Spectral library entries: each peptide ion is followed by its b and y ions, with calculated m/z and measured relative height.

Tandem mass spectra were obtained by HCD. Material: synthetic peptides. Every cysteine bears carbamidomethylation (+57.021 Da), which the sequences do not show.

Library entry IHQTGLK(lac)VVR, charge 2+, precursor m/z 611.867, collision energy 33
175.119 9 y1
251.150 54 b2
274.187 2 y2
373.256 3 y3
379.209 14 b3
480.257 1 b4
486.795 1 y8(2+)
524.811 1 b9(2+)
537.278 1 b5
555.325 46 y9(2+)
573.372 4 y4
650.362 1 b6
686.456 3 y5
743.477 17 y6
844.525 52 y7
850.478 1 b7
949.547 1 b8
972.584 100 y8
1109.643 2 y9

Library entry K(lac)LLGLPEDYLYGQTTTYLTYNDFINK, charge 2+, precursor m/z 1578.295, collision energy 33
147.113 21 y1
261.156 60 y2
314.207 100 b2
374.240 20 y3
427.292 63 b3
484.313 80 b4
521.308 32 y4
597.397 24 b5
750.378 37 y6
913.441 27 y7
1014.489 33 y8
1290.636 19 y10
1778.859 15 y15

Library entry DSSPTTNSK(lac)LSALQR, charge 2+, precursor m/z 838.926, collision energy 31
175.119 46 y1
203.066 11 b2
290.098 3 b3
303.178 28 y2
387.151 13 b4
416.262 25 y3
488.199 14 b5
544.807 4 y9(2+)
574.331 71 y5
595.330 10 y10(2+)
645.854 6 y11(2+)
687.415 100 y6
694.381 58 y12(2+)
703.289 3 b7
737.897 11 y13(2+)
887.531 42 y7
974.563 54 y8
990.437 7 b9
1088.606 46 y9
1103.521 4 b10
1189.654 52 y10
1261.591 2 b12
1290.701 20 y11
1387.754 24 y12
1474.786 7 y13
1502.733 1 b14

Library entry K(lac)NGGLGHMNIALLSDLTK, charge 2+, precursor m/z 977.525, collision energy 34
147.113 54 y1
248.160 100 y2
315.166 33 b2
361.245 52 y3
372.188 16 b3
429.209 15 b4
476.271 26 y4
491.232 15 b9(2+)
542.293 8 b5
547.774 22 b10(2+)
563.304 75 y5
583.293 33 b11(2+)
599.315 3 b6
639.835 12 b12(2+)
676.388 49 y6
678.371 11 y12(2+)
696.377 5 b13(2+)
706.882 5 y13(2+)
736.374 46 b7
763.424 3 y14(2+)
789.472 33 y7
791.935 6 y15(2+)
797.406 3 b15(2+)
820.445 19 y16(2+)
860.509 41 y8
867.414 27 b8
877.467 9 y17(2+)
973.593 16 y9
981.457 39 b9
1087.636 33 y10
1094.541 46 b10
1165.578 68 b11
1218.676 40 y11
1278.662 45 b12
1355.735 18 y12
1391.746 16 b13
1412.757 29 y13
1478.778 7 b14
1593.805 22 b15
1639.884 6 y16
1706.889 4 b16

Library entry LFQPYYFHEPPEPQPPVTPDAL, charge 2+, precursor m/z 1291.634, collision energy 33
415.219 32 y4
516.266 15 y5
809.440 100 y8
1096.525 14 b8
1225.568 39 b9
1357.700 12 y13
1548.716 20 b12
1773.827 17 b14

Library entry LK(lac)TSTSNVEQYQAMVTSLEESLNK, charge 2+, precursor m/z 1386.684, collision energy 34
147.113 7 y1
261.156 36 y2
314.207 92 b2
374.240 13 y3
415.255 60 b3
461.272 49 y4
590.314 43 y5
719.357 47 y6
804.410 17 b7
832.441 32 y7
903.478 22 b8
919.473 49 y8
1020.521 100 y9
1032.521 9 b9
1119.589 44 y10
1250.630 41 y11
1321.667 58 y12
1323.643 18 b11
1449.725 33 y13
1612.789 19 y14
1740.847 13 y15
1869.890 15 y16

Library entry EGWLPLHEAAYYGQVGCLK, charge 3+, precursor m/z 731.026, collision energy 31
147.113 60 y1
260.197 24 y2
373.151 35 b3
381.202 17 y7(2+)
417.219 10 b7(2+)
420.228 23 y3
477.249 54 y4
517.259 3 b9(2+)
576.317 42 y5
615.303 30 y11(2+)
634.309 1 b11(2+)
696.372 25 b6
704.376 20 y6
748.354 7 y13(2+)
761.397 100 y7
808.381 16 b14(2+)
853.422 3 y15(2+)
886.426 4 b16(2+)
924.461 32 y8
962.473 19 b8
1031.514 7 y18(2+)
1087.524 34 y9
1158.561 12 y10
1229.598 6 y11
1358.641 6 y12